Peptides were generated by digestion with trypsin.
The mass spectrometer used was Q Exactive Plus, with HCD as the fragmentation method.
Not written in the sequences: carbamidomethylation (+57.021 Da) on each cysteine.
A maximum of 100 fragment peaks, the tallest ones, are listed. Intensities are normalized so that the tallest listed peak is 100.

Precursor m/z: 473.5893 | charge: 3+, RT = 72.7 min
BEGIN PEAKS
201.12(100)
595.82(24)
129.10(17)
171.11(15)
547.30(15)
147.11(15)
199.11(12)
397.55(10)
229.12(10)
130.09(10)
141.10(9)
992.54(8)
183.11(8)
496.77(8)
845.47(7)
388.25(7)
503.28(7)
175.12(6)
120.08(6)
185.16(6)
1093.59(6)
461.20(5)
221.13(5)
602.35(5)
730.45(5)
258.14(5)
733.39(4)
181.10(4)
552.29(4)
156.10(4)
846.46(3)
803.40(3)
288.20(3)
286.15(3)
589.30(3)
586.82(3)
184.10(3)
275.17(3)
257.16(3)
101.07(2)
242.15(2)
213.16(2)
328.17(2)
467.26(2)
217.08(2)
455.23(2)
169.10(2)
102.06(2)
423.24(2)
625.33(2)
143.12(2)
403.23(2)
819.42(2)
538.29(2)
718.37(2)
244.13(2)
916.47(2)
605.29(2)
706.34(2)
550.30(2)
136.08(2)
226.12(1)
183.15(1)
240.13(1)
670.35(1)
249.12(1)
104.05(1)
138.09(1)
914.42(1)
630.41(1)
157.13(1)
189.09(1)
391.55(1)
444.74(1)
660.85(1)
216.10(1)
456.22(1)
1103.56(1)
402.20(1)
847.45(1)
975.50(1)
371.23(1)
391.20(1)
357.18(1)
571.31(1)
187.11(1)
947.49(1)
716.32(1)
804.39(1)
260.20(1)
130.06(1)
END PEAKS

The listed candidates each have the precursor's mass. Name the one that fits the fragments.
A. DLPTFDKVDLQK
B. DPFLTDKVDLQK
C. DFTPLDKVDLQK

DLPTFDKVDLQK, option A. Count the b and y ions that match: 16 for A, 10 for B and 11 for C.

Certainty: 0.99
Fragment annotation:
m/z 101.07: Imm-Q
m/z 120.08: Imm-F
m/z 129.10: y1-H2O
m/z 130.09: y1-NH3
m/z 138.09: y2^2
m/z 147.11: y1
m/z 171.11: internal-PT-CO
m/z 181.10: internal-PT-H2O
m/z 199.11: internal-PT
m/z 201.12: a2
m/z 221.13: internal-TF-CO
m/z 229.12: b2
m/z 242.15: internal-LQ
m/z 244.13: internal-DK
m/z 249.12: internal-TF
m/z 257.16: y2-H2O
m/z 258.14: y2-NH3
m/z 275.17: y2
m/z 357.18: internal-DLQ
m/z 371.23: y3-NH3
m/z 388.25: y3
m/z 391.20: internal-FDK
m/z 397.55: y10^3
m/z 423.24: y7^2
m/z 461.20: internal-PTFD
m/z 496.77: y8^2
m/z 503.28: y4
m/z 538.29: y9-H2O^2
m/z 547.30: y9^2
m/z 586.82: y10-H2O^2
m/z 589.30: internal-PTFDK
m/z 595.82: y10^2
m/z 602.35: y5
m/z 730.45: y6
m/z 845.47: y7
m/z 916.47: b8
m/z 975.50: y8-NH3
m/z 992.54: y8
m/z 1093.59: y9